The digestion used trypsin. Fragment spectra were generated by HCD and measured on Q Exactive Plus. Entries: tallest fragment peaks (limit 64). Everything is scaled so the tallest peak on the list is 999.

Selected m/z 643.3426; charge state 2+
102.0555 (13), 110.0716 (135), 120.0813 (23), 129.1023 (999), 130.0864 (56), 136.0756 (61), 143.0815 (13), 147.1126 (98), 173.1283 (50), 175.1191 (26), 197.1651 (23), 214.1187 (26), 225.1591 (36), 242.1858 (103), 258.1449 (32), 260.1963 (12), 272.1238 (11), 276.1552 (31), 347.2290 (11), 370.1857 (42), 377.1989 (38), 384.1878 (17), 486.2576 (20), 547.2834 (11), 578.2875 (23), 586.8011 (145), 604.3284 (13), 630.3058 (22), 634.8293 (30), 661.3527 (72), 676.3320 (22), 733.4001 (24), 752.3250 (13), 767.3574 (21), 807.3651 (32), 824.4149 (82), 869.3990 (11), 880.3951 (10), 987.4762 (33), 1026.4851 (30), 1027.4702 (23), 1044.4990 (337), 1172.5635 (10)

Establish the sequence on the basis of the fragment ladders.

Since the precursor at m/z 643.3426 has charge 2+, its neutral mass is 1284.671 Da.

y series, reading in from the C-terminus, initial value water plus a proton (19.018):
y1 147.1126: +128.0948 = K
y2 276.1552: +129.0426 = E
y3 377.1989: +101.0437 = T
y5 604.3284: +227.1295 = a gap that could be A + R, or L/I + N, or Q + V
y6 661.3527: +57.0243 = G
y7 824.4149: +163.0622 = Y
y8 987.4762: +163.0613 = Y
y9 1044.4990: +57.0228 = G
Gap from the last y ion to MH+: 241.18 = a gap that could be K + L/I

Together the steps give <241.18>GYYG<227.1295>TEK, with each open stretch written as its mass.

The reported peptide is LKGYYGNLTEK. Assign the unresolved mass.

The gap of 241.18 is LK, calculated 241.179.
The gap of 227.1295 is NL, calculated 227.127.
The whole peptide comes to 1284.671 Da, against 1284.671 measured.

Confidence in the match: 99%
Peak annotations: 102.0555 = immonium E, 129.1023 = y1-H2O+, 130.0864 = y1-NH3+, 136.0756 = immonium Y, 147.1126 = y1+, 225.1591 = b2-NH3+, 242.1858 = b2+, 258.1449 = y2-H2O+, 276.1552 = y2+, 377.1989 = y3+, 578.2875 = y10-NH3++, 586.8011 = y10++, 604.3284 = y5+, 634.8293 = precursor-NH3++, 661.3527 = y6+, 824.4149 = y7+, 987.4762 = y8+, 1026.4851 = y9-H2O+, 1027.4702 = y9-NH3+, 1044.4990 = y9+